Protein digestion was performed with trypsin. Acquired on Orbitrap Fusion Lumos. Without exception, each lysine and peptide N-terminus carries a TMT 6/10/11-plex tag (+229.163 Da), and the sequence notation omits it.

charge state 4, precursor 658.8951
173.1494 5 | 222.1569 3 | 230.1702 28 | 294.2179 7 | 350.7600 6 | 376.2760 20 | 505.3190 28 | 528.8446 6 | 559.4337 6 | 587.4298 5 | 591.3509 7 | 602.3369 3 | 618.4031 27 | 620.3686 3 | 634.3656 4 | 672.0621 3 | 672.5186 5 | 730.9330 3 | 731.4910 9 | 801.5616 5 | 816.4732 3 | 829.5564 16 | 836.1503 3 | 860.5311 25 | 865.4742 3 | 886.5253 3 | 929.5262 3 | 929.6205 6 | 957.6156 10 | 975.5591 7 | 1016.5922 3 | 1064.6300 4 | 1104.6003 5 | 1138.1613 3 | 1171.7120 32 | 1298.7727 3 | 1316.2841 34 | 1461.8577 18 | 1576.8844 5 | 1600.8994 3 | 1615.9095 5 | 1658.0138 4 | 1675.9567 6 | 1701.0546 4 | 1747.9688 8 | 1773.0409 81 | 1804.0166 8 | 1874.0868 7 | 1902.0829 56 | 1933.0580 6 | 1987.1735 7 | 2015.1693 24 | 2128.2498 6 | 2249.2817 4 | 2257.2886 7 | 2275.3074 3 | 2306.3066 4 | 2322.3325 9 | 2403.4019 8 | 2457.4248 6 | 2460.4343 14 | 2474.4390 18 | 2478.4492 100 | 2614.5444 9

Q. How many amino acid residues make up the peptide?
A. It has 14 residues.

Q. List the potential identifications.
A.
1. KIEQVDKEDEIIEK (confidence 99%)

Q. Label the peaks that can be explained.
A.
- 376.2760: y1 +K
- 505.3190: y2 +E
- 618.4031: y3 +I
- 731.4910: y4 +I
- 860.5311: y5 +E
- 975.5591: y6 +D
- 1104.6003: y7 +E
- 1461.8577: y8 +K
- 1576.8844: y9 +D
- 1675.9567: y10 +V
- 1804.0166: y11 +Q
- 1933.0580: y12 +E
- 587.4298: b1 +K
- 294.2179: b1++
- 350.7600: b2++ +I
- 829.5564: b3 +E
- 957.6156: b4 +Q
- 528.8446: b5++ +V
- 1171.7120: b6 +D
- 1658.0138: b8 +KE
- 1773.0409: b9 +D
- 1902.0829: b10 +E
- 2015.1693: b11 +I
- 2128.2498: b12 +I
- 1064.6300: b12++
- 2257.2886: b13 +E
- 559.4337: a1
- 672.5186: a2
- 801.5616: a3
- 929.6205: a4
- 1874.0868: a10
- 1987.1735: a11
- 602.3369: int(DKE)
- 230.1702: whole tag